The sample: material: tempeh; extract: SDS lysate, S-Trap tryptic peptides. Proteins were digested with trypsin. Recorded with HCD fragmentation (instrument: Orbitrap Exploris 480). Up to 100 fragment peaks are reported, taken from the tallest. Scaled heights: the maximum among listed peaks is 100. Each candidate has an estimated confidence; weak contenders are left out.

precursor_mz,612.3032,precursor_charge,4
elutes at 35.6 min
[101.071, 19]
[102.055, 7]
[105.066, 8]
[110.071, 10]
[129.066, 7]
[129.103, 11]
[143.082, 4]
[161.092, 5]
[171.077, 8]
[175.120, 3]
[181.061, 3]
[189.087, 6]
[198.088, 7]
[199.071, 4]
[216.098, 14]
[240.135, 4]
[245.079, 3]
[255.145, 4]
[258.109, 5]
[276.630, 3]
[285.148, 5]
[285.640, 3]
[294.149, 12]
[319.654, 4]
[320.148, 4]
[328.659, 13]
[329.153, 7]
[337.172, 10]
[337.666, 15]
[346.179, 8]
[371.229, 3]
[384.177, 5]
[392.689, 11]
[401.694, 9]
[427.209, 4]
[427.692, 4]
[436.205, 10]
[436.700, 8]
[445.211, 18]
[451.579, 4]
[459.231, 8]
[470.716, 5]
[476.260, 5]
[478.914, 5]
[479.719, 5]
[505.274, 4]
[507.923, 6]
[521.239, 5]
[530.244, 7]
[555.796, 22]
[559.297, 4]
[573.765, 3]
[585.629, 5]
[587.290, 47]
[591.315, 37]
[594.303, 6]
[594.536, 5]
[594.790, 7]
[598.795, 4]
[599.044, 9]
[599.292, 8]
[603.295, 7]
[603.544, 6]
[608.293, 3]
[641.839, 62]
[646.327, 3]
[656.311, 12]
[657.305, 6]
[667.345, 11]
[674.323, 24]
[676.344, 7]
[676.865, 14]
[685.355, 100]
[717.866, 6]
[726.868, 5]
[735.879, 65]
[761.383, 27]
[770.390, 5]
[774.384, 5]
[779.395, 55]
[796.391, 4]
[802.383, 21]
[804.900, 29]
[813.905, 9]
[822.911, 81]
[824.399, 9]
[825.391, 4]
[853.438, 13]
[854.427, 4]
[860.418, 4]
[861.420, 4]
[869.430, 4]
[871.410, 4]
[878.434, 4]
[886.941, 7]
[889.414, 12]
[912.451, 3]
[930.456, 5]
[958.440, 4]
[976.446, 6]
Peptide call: ARGSSQSQSSTSTATRPGPAGMAPR
Estimated confidence: 0.99
Modifications: none | Chemical formula: C96H164N36O37S | Monoisotopic mass: 2445.1779 Da | Precursor mass error: +2.4 ppm | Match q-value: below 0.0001 | Precursor neutral mass: 2445.184 Da
Annotation:
- y14++, 685.355
- y17++, 822.911
- y15++, 735.879
- y13++, 641.839
- y16++, 779.395
- b6, 587.290
- y12++, 591.315
- b7, 674.323
- y11++, 555.796
- b8, 802.383
- immonium Q, 101.071
- b9++, 445.211
- b7++, 337.666
- internal SQ, 216.098
- b7-H2O++, 328.659
- y9, 853.438
- b6++, 294.149
- b7-H2O, 656.311
- b9, 889.414
- b8-H2O++, 392.689
- b9-H2O++, 436.205
- b8++, 401.694
- y17-H2O++, 813.905
- b9-NH3++, 436.700
- b5, 459.231
- internal ST-H2O, 171.077
- b11-H2O++, 530.244
- internal SQ-H2O, 198.088
- y18++, 886.941
- y14-H2O++, 676.344
- internal AG, 129.066
- b7-NH3++, 329.153
- b10, 976.446
- internal ST, 189.087
- a8, 774.384
- b10-H2O++, 479.719
- y16-H2O++, 770.390
- internal ST-CO, 161.092
- y19++, 930.456
- y15-H2O++, 726.868
- a9, 861.420
- y18-NH3++, 878.434
- a6, 559.297
- y2-NH3, 255.145
- b10-H2O, 958.440
- b9-H2O, 871.410
- y10++, 505.274
- b12-H2O++, 573.765
- a7, 646.327
- y1, 175.120